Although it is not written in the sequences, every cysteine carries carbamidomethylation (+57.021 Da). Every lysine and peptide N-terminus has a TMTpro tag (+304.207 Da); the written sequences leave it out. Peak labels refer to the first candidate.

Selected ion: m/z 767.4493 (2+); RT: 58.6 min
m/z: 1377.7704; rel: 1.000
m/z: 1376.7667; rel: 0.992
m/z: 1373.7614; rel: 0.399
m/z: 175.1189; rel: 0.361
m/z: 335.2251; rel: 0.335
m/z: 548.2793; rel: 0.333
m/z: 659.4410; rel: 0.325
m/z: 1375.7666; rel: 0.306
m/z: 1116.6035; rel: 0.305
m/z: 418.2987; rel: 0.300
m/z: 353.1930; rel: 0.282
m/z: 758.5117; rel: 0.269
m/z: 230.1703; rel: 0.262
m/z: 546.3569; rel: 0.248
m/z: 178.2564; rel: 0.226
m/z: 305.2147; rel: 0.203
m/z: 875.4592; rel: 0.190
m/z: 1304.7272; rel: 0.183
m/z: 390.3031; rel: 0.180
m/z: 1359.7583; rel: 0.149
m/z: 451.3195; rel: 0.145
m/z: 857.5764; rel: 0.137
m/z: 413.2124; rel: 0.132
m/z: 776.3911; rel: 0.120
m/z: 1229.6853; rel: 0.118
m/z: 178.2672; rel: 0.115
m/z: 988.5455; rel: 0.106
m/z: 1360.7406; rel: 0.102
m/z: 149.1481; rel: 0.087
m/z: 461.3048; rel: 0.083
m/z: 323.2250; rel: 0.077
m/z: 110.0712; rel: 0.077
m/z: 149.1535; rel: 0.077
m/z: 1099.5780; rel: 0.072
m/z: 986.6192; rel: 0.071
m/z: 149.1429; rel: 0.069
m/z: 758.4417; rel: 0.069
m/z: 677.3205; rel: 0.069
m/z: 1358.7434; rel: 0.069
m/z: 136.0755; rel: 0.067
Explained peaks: y1 = 175.1189, tag ion = 305.2147, a1 = 390.3031, b1 = 418.2987, b2 = 546.3569, y5 = 548.2793, b3 = 659.4410, y6 = 677.3205, precursor-H2O++ = 758.4417, b4 = 758.5117, y7 = 776.3911, b5 = 857.5764, y8 = 875.4592, b6 = 986.6192, y9 = 988.5455, y10-NH3 = 1099.5780, y10 = 1116.6035
Proposed peptide: LQLVVESSAQR 0.99
Modified residues: only the fixed ones | Molecular formula: C60[13C]7H117N17[15N]2O21 | Calculated mass: 1532.8847 Da | Bonds covered: 7 of 10 | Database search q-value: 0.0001 | Source protein: Coiled-coil domain-containing protein 22 (Ccdc22, Q9JIG7)

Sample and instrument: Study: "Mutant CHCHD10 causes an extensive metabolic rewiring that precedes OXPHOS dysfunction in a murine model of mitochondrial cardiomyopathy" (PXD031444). The sample is from Mus musculus. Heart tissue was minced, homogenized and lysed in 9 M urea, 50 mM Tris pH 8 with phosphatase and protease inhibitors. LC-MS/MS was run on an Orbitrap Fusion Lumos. Conditions of this sample: material: heart. The enzyme used for digestion was trypsin. The peptide ions were fragmented by HCD; the mass spectrometer was Orbitrap Fusion Lumos.